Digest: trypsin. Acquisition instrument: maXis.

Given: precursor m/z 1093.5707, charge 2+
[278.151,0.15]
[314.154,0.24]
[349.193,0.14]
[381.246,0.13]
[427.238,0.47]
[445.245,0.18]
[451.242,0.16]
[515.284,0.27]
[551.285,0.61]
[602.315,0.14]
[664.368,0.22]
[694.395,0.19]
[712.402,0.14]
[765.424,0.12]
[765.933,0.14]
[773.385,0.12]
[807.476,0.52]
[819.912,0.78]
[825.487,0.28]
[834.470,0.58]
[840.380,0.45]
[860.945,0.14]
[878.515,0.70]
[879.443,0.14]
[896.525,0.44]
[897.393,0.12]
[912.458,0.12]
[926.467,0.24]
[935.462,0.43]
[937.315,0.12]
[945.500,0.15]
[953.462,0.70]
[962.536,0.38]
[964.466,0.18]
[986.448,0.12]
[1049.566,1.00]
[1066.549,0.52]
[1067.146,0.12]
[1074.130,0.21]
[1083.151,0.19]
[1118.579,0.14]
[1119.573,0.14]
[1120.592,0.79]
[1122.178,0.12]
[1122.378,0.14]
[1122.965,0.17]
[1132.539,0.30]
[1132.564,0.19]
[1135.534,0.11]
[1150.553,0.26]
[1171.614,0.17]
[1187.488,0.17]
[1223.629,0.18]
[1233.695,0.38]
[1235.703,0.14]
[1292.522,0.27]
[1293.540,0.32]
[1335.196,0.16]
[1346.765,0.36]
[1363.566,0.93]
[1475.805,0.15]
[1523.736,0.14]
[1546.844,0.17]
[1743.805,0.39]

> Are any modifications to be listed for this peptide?
None.

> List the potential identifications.
LFESYAEILASQGLLTTAMK, probability 99%

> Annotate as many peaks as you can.
1049.566  y10
1120.592  y11
953.462  b8
551.285  y5
834.470  y8
1066.549  b9
840.380  b7
935.462  b8-H2O
962.536  y9
1233.695  y12
1346.765  y13
664.368  y6
1546.844  y15
1475.805  y14
278.151  y2
945.500  y9-NH3
349.193  y3
1119.573  b10-H2O
765.424  y15-NH3++
Likely interfering peptide: MLSIPGLIAPNEIQDEM(ox)VDS (2+), giving b4 445.245, b7 712.402, b8 825.487, b9 896.525, y11 1292.522, y12 1363.566, y16 1743.805